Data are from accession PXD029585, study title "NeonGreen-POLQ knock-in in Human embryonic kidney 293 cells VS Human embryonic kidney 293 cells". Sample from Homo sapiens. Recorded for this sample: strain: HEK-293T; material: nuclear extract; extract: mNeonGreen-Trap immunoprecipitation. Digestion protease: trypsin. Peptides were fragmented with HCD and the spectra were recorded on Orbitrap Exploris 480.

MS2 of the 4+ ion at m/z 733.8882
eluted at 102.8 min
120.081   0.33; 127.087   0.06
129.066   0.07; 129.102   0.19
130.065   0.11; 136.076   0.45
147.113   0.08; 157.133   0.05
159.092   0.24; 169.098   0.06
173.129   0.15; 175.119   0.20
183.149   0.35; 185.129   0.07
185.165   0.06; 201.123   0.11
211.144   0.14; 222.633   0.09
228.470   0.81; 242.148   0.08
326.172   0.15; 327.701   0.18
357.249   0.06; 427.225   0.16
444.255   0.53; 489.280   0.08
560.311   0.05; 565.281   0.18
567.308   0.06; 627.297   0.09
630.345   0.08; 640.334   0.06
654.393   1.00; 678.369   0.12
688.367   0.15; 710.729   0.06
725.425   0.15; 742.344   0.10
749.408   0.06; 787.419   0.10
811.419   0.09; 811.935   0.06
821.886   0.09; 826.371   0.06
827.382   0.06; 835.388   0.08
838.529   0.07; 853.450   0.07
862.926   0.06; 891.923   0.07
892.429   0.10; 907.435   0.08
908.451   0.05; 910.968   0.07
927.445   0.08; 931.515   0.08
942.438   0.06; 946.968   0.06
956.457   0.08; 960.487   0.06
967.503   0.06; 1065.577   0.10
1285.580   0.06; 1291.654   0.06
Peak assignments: 129.066 = b2, 159.092 = imm W, 175.119 = y1, 222.633 = y4²⁺, 242.148 = b3, 326.172 = int(PLD), 327.701 = y6²⁺, 427.225 = y4-NH3, 444.255 = y4, 567.308 = b6, 627.297 = int(PLDTAE), 654.393 = y6, 725.425 = y7, 838.529 = y8, 862.926 = b17²⁺
Best hit: AGLPLDTAETLDMASHTWLALAPLPTAR
Match confidence: probable
Molecular formula: C131H210N34O40S | Mass error: +2.5 ppm | Intensity explained: 36% | Cleavages seen: 9 of 27 | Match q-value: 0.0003 | Neutral mass: 2931.524 Da | Order taken from the database: A1-G2, P4-D6, T7-T17, W18-A20, P23-L24, P25-A27